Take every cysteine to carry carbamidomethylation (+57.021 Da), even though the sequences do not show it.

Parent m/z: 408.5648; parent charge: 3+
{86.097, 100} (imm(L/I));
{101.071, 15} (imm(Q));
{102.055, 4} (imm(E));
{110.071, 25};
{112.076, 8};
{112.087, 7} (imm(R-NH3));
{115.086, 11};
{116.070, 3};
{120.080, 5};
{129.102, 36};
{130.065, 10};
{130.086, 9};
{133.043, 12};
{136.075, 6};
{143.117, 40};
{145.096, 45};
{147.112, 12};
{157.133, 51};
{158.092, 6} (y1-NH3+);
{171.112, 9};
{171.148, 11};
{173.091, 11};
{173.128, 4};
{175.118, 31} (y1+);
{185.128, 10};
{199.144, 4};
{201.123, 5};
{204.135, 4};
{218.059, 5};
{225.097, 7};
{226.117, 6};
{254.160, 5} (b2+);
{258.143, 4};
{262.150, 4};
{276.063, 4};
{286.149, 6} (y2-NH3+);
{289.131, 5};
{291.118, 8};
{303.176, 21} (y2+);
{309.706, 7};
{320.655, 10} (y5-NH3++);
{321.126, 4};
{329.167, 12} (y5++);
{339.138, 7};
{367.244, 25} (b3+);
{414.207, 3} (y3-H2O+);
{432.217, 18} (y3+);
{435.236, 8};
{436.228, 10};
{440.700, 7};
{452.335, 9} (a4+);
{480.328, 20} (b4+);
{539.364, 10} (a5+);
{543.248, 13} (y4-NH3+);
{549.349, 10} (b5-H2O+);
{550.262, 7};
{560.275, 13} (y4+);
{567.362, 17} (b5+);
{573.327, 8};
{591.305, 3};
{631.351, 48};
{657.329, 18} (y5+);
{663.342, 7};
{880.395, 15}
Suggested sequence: RPLLSPQEQR (confidence 99%)
Modifications: none; Theoretical neutral mass: 1222.6782 Da; Precursor mass error: -4.6 ppm; Explained intensity: 43%; Bonds covered: 8 of 9; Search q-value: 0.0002; Protein: Transcriptional regulatory protein DevR (DosR) (devR, A0A0K2G7M3); Location: 156-165; Species: Nitrospira moscoviensis; Observed mass: 1222.673 Da; Residues whose order the peaks leave open: R1-P2
Apparently also in the isolation window: TAGIGCIDCKK [z=3] - 147.112: y1+; 173.091: b2+; 435.236: y3+; 550.262: y4+; 663.342: y5+; 880.395: y7+

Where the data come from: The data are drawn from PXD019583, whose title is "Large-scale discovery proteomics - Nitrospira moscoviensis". Sampled organism(s): Nitrospira moscoviensis. Deep discovery proteomics of the nitrite-oxidizing bacterium Nitrospira moscoviensis grown on nitrite in a membrane bioreactor, to confirm expression of a genome-scale metabolic model. A soluble/whole-cell protein digest was split into 8 high pH reversed-phase fractions, and a membrane protein fraction was digested with five protease schemes; each was injected in duplicate. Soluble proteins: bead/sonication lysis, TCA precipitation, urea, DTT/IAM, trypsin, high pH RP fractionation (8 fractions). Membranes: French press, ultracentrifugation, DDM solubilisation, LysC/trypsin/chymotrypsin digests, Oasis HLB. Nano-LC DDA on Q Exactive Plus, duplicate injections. Sample details: run type: fraction series; strain: M-1; genome: NZ_CP011801.1; material: cells; medium: NOB mineral salts medium with nitrite; setting: membrane bioreactor, steady state; extract: soluble protein fraction, high pH reversed-phase fractionated; fraction: high pH fraction 3. Proteolytic enzyme: trypsin.